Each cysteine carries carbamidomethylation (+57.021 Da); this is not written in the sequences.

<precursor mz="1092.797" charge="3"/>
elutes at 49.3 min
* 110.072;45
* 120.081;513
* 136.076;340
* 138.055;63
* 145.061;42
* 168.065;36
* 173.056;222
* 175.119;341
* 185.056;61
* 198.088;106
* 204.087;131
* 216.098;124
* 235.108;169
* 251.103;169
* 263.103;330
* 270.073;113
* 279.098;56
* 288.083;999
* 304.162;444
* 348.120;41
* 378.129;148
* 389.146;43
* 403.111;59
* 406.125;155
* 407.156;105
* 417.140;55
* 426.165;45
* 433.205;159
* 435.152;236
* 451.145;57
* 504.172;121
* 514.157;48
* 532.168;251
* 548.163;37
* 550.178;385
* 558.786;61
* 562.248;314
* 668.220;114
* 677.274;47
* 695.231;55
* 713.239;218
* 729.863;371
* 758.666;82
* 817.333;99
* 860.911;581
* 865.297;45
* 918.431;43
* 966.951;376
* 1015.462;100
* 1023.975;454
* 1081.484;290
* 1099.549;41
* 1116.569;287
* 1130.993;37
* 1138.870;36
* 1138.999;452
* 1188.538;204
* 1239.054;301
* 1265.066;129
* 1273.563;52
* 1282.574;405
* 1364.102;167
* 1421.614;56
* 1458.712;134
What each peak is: {"175.119": "y1", "304.162": "y2", "433.205": "y3", "562.248": "y4", "677.274": "y5", "1116.569": "y9", "558.786": "y9^2+", "1458.712": "y12", "729.863": "y12^2+", "860.911": "y14^2+", "918.431": "y15^2+", "966.951": "y16^2+", "1023.975": "y17^2+", "1081.484": "y18^2+", "1138.999": "y19^2+", "1188.538": "y20^2+", "1239.054": "y21^2+", "1282.574": "y22^2+", "1364.102": "y23^2+", "1421.614": "y24^2+", "173.056": "b2", "288.083": "b3", "435.152": "b4", "550.178": "b5", "713.239": "b6", "1099.549": "y9-17", "1015.462": "y17-17^2+", "1273.563": "y22-18^2+", "270.073": "b3-18", "417.140": "b4-18", "532.168": "b5-18", "695.231": "b6-18", "145.061": "a2", "407.156": "a4", "235.108": "int DF-28", "251.103": "int YS", "263.103": "int DF", "279.098": "int DY", "378.129": "int DFD", "426.165": "int FDY", "120.081": "imm(F)", "136.076": "imm(Y)"}
Call: DGDFDYSTVDDNPDFDNLDIVARDEEER, probability 0.99
Elemental formula: C137H198N36O58; Calculated monoisotopic mass: 3275.3651 Da; Explained intensity: 86%; Bonds covered: 20 of 27; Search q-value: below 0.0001; Source protein: Coiled-coil domain-containing protein 97 (CCDC97, Q96F63); Location: 298-325; Species: Homo sapiens; Measured neutral mass: 3275.369 Da; Order not shown by the fragments: D1-G2, F15-D16, N17-D19, I20-R23

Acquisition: Experimental condition: material: SDS-PAGE gel band of immunoprecipitate; treatment: immunoprecipitation with monoclonal antibody; extract: antibody pull-down, in-gel digest. Digestion of the proteins employed trypsin. Precursor fragmentation: HCD.